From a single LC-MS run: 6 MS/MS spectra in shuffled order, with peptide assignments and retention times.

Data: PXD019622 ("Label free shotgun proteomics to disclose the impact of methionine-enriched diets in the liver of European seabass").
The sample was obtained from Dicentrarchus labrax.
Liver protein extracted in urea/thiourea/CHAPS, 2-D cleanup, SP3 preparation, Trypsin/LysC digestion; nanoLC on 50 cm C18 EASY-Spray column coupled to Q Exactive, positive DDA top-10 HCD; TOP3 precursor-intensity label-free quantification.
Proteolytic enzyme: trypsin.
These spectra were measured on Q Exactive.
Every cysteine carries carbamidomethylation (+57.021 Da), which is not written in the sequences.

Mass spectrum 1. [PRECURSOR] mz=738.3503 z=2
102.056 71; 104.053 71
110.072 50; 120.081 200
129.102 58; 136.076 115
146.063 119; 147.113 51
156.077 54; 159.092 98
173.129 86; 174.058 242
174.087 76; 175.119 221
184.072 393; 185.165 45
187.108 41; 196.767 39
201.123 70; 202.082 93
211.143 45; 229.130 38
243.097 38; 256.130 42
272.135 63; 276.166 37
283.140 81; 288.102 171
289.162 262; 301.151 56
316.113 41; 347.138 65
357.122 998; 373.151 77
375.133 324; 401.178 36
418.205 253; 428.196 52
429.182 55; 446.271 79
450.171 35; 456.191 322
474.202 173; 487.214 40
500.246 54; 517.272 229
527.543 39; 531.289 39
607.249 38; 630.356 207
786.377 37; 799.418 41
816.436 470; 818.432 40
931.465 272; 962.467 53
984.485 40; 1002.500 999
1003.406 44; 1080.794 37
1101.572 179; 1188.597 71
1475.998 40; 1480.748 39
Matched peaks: 175.119 = y1+ | 289.162 = y2+ | 418.205 = y3+ | 517.272 = y4+ | 630.356 = y5+ | 816.436 = y6+ | 931.465 = y7+ | 1002.500 = y8+ | 1101.572 = y9+ | 1188.597 = y10+ | 174.058 = b1+ | 288.102 = b2+ | 375.133 = b3+ | 474.202 = b4+ | 272.135 = y2-NH3+ | 401.178 = y3-NH3+ | 500.246 = y4-NH3+ | 984.485 = y8-H2O+ | 357.122 = b3-H2O+ | 456.191 = b4-H2O+ | 146.063 = a1+ | 347.138 = a3+ | 174.087 = int NS-CO | 184.072 = int NS-H2O | 187.108 = int SV | 202.082 = int NS | 283.140 = int NSV-H2O | 301.151 = int NSV | 373.151 = int ADW | 102.056 = E immonium | 104.053 = M immonium | 159.092 = W immonium
Best hit: (+42.01)-MNSVADWLVENR
Conf.: 99%
Eluted at 147.4 min

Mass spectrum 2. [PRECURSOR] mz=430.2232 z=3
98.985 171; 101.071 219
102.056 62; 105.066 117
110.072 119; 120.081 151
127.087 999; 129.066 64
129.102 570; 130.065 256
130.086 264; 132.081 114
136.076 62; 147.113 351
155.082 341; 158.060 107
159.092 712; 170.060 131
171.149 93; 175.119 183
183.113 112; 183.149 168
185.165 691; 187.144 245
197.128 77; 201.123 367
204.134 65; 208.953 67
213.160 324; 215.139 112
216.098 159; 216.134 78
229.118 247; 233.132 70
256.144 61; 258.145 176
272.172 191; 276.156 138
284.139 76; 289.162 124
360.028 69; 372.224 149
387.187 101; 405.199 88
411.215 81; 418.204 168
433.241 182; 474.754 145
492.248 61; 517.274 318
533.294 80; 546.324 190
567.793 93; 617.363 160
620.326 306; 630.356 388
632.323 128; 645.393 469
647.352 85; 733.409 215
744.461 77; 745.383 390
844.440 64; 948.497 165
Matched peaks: 147.113 = y1+ | 276.156 = y2+ | 405.199 = y3+ | 533.294 = y4+ | 620.326 = y5+ | 733.409 = y6+ | 948.497 = y8+ | 474.754 = y8++ | 567.793 = y9++ | 411.215 = y10+++ | 155.082 = b2+ | 129.102 = y1-H2O+ | 130.086 = y1-NH3+ | 258.145 = y2-H2O+ | 387.187 = y3-H2O+ | 844.440 = y7-NH3+ | 127.087 = a2+ | 101.071 = Q immonium | 102.056 = E immonium | 159.092 = W immonium
Best hit: GPWSQLSKEEK
Conf.: 99%
Looks chimeric with: IDIVENR [z=2] - 175.119 = y1+ | 229.118 = b2+ | 289.162 = y2+ | 418.204 = y3+ | 517.274 = y4+ | 630.356 = y5+ | 745.383 = y6+
Eluted at 35.1 min

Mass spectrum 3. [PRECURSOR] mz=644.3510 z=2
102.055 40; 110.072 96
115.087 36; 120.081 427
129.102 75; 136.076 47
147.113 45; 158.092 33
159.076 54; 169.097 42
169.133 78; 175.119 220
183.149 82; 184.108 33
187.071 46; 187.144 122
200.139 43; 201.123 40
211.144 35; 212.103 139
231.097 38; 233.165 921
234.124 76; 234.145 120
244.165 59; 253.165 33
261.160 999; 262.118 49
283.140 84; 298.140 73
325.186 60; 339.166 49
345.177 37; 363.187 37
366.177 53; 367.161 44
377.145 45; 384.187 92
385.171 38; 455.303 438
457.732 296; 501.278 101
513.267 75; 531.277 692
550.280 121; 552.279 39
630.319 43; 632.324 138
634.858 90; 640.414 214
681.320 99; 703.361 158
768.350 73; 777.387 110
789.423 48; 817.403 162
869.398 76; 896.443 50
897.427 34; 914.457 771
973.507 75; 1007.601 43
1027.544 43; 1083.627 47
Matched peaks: 147.113 = y1+ | 234.145 = y2+ | 363.187 = y3+ | 531.277 = y5+ | 632.324 = y6+ | 703.361 = y7+ | 817.403 = y8+ | 914.457 = y9+ | 457.732 = y9++ | 1027.544 = y10+ | 261.160 = b2+ | 129.102 = y1-H2O+ | 345.177 = y3-H2O+ | 513.267 = y5-H2O+ | 896.443 = y9-H2O+ | 897.427 = y9-NH3+ | 233.165 = a2+ | 169.097 = int PA | 183.149 = int IP-CO | 184.108 = int PN-CO | 211.144 = int IP | 212.103 = int PN | 283.140 = int PNA | 298.140 = int PAE | 325.186 = int IPN | 384.187 = int PNAT | 385.171 = int PAES | 552.279 = int PNATPA | 102.055 = E immonium | 120.081 = F immonium
Best hit: FLIPNATPAESK
Conf.: 99%
Eluted at 70.1 min

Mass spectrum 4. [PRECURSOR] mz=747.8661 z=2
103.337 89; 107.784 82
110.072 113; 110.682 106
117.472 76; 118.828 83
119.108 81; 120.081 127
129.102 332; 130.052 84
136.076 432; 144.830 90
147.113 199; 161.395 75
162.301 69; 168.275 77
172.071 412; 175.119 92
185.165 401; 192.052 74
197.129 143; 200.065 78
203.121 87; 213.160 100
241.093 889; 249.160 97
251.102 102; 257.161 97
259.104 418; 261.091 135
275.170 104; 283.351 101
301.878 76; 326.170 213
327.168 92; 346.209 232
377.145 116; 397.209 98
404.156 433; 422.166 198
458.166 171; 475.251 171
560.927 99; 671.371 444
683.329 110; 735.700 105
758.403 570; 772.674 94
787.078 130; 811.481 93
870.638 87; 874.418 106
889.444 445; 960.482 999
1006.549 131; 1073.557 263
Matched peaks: 147.113 = y1+ | 275.170 = y2+ | 346.209 = y3+ | 475.251 = y4+ | 671.371 = y6+ | 758.403 = y7+ | 889.444 = y8+ | 960.482 = y9+ | 1073.557 = y10+ | 172.071 = b2+ | 259.104 = b3+ | 422.166 = b4+ | 129.102 = y1-H2O+ | 257.161 = y2-H2O+ | 241.093 = b3-H2O+ | 404.156 = b4-H2O+ | 197.129 = int PV | 251.102 = int SY | 326.170 = int PVE | 397.209 = int PVEA | 136.076 = Y immonium
Best hit: NGSYIAMSPVEAQK
Conf.: 99%
Eluted at 59.0 min

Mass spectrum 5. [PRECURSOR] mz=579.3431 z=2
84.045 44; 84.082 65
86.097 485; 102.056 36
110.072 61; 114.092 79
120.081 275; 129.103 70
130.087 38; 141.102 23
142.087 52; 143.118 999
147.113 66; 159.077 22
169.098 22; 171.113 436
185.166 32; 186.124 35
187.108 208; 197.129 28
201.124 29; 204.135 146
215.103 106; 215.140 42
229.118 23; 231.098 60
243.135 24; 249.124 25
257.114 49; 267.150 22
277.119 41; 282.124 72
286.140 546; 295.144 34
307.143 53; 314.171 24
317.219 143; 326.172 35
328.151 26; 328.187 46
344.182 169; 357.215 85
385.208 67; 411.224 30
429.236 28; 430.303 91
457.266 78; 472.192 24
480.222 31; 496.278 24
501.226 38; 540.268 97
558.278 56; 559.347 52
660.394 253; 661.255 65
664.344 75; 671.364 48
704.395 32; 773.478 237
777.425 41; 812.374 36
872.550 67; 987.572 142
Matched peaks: 147.113 = y1+ | 204.135 = y2+ | 317.219 = y3+ | 430.303 = y4+ | 559.347 = y5+ | 660.394 = y6+ | 773.478 = y7+ | 872.550 = y8+ | 987.572 = y9+ | 171.113 = b2+ | 286.140 = b3+ | 385.208 = b4+ | 129.103 = y1-H2O+ | 130.087 = y1-NH3+ | 186.124 = y2-H2O+ | 187.108 = y2-NH3+ | 143.118 = a2+ | 357.215 = a4+ | 197.129 = int IT-H2O | 215.103 = int VD | 215.140 = int IT | 231.098 = int TE | 243.135 = int EL | 314.171 = int VDV | 326.172 = int ITE-H2O | 328.187 = int DVI | 344.182 = int ITE | 429.236 = int DVIT | 457.266 = int ITEL | 84.045 = E-H2O immonium | 84.082 = K-NH3 immonium | 86.097 = L/I immonium | 102.056 = E immonium
Best hit: AVDVITELLGK
Conf.: 99%
Eluted at 127.0 min

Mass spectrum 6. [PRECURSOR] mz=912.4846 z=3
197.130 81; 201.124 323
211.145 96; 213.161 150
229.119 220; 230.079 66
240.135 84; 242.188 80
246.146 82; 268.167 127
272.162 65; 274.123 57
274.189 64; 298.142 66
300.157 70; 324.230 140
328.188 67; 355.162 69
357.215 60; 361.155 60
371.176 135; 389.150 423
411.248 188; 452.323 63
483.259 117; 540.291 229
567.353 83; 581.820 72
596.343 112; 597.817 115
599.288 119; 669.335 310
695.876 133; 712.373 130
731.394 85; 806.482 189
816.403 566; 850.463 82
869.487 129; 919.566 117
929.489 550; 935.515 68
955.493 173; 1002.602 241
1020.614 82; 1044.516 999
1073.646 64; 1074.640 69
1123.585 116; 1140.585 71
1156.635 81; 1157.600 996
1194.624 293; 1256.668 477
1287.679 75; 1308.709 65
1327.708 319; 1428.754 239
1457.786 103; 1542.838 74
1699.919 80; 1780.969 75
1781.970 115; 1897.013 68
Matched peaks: 274.189 = y2+ | 411.248 = y3+ | 540.291 = y4+ | 669.335 = y5+ | 816.403 = y6+ | 929.489 = y7+ | 1044.516 = y8+ | 1157.600 = y9+ | 1256.668 = y10+ | 1327.708 = y11+ | 1428.754 = y12+ | 1780.969 = y16+ | 229.119 = b2+ | 389.150 = b3+ | 599.288 = b5+ | 712.373 = b6+ | 955.493 = b8+ | 1123.585 = b10+ | 1194.624 = b11+ | 597.817 = b11++ | 695.876 = b13-H2O++ | 731.394 = b14-H2O++ | 201.124 = a2+ | 361.155 = a3+ | 211.145 = int PI | 213.161 = int VI | 240.135 = int PAA | 242.188 = int LK | 272.162 = int TAV | 274.123 = int IC | 324.230 = int PIL | 328.188 = int VID | 355.162 = int DPAA | 357.215 = int LKD | 371.176 = int ICP | 452.323 = int PILK | 567.353 = int PILKD | 1781.970 = y16+ isotope
Best hit: DICPILKDPAALTAVIDLFEEHVR
Conf.: 99%
Eluted at 147.2 min